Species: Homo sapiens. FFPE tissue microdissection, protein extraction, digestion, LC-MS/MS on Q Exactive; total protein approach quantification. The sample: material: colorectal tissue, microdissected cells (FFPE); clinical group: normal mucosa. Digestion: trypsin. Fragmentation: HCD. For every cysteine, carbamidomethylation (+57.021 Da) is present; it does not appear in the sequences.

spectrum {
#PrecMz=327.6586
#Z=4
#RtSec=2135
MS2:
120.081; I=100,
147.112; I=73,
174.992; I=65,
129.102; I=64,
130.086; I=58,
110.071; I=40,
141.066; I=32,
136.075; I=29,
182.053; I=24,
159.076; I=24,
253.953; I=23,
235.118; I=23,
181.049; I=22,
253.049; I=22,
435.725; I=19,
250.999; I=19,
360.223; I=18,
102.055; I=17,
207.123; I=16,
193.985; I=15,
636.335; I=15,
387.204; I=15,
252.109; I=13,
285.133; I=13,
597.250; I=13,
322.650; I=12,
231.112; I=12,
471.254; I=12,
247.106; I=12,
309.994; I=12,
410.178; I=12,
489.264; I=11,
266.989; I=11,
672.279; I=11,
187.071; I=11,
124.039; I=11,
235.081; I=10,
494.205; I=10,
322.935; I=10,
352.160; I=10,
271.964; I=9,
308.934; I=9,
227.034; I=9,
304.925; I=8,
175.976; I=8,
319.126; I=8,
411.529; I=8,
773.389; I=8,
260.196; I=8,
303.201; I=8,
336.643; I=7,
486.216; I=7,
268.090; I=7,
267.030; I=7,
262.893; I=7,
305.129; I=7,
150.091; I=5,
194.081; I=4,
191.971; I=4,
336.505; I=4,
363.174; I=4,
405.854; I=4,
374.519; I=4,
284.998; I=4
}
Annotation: 120.081 = imm F; 147.112 = y1; 129.102 = y1-H2O; 130.086 = y1-NH3; 110.071 = imm H; 159.076 = a2; 235.118 = internal-HP; 435.725 = y8²⁺; 360.223 = y4; 102.055 = imm E; 207.123 = internal-HP-CO; 636.335 = y6; 252.109 = internal-NH; 285.133 = internal-HF; 471.254 = y5-H2O; 410.178 = b7²⁺; 489.264 = y5; 672.279 = b6; 187.071 = b2; 494.205 = b9-H2O²⁺; 773.389 = y7; 303.201 = y3; 336.643 = b6²⁺; 486.216 = internal-NHPH; 336.505 = y9³⁺; 374.519 = y10³⁺
Putative peptide: GENHPHFEGGVK
Match confidence: 0.99
Modified residues: none
Elemental formula: C57H82N18O18
Calculated monoisotopic mass: 1306.6054 Da
Mass error: -0.1 ppm
Share of listed intensity explained: 55%
Protein: Tetratricopeptide repeat protein 39A (TTC39A, Q5SRH9)
Position in protein: 213-224
Order not fixed by the main ion series: G1-E2, G10-V11